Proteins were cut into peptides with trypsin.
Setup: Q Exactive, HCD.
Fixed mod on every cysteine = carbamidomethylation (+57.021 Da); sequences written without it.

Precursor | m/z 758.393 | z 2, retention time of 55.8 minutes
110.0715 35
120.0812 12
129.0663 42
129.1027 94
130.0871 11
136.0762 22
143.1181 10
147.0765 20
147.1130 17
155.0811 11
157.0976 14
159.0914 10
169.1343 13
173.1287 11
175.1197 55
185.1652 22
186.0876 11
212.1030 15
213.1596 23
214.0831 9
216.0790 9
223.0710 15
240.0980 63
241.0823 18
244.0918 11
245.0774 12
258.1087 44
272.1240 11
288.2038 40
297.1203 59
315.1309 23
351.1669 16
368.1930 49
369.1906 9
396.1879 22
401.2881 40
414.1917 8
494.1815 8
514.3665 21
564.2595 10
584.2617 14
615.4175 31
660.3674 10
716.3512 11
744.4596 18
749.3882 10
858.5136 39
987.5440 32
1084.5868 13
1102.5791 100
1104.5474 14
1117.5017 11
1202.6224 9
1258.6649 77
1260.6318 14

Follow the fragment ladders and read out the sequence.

The neutral mass is 1514.771 Da for the 2+ precursor at m/z 758.393.

The y series goes from the C-terminus, and its starting value is water plus a proton (19.018):
y1 175.1197: +156.1019 = R
y2 288.2038: +113.0841 = L/I
y3 401.2881: +113.0843 = L/I
y4 514.3665: +113.0784 = L/I
y5 615.4175: +101.0510 = T
y6 744.4596: +129.0421 = E
y7 858.5136: +114.0540 = N
y8 987.5440: +129.0304 = E
y9 1102.5791: +115.0351 = D
y? 1258.6649: +156.0858 = a gap consistent with R, or G + V
Difference between MH+ and the last y ion: 257.11 = a gap consistent with A + W, or E + Q

b ladder, starting at 1.007 for a proton, read from the N-terminus:
b2 258.1087: +257.1014 = a gap consistent with A + W, or C(+57.02) + P, or E + Q
b3 315.1309: +57.0222 = G
b4 414.1917: +99.0608 = V

These singly charged ions give only part of the sequence: {257.1014}GVDENETLLLR. L is written for L/I.

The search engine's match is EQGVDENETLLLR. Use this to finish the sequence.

EQ accounts for the 257.1014 gap (calc. 257.101).
Whole peptide: calculated 1514.758 Da, measured 1514.771.

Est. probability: 99%
Fragment matches:
| m/z | ion |
|---|---|
| 129.1027 | internal GV-CO |
| 157.0976 | internal GV |
| 175.1197 | y_1 |
| 186.0876 | internal QG |
| 240.0980 | b_2-H2O |
| 241.0823 | b_2-NH3 |
| 244.0918 | internal EN |
| 245.0774 | internal DE |
| 258.1087 | b_2 |
| 272.1240 | internal GVD |
| 288.2038 | y_2 |
| 297.1203 | b_3-H2O |
| 315.1309 | b_3 |
| 396.1879 | b_4-H2O |
| 401.2881 | y_3 |
| 414.1917 | b_4 |
| 514.3665 | y_4 |
| 615.4175 | y_5 |
| 744.4596 | y_6 |
| 749.3882 | precursor-H2O 2+ |
| 858.5136 | y_7 |
| 987.5440 | y_8 |
| 1102.5791 | y_9 |
| 1258.6649 | y_11 |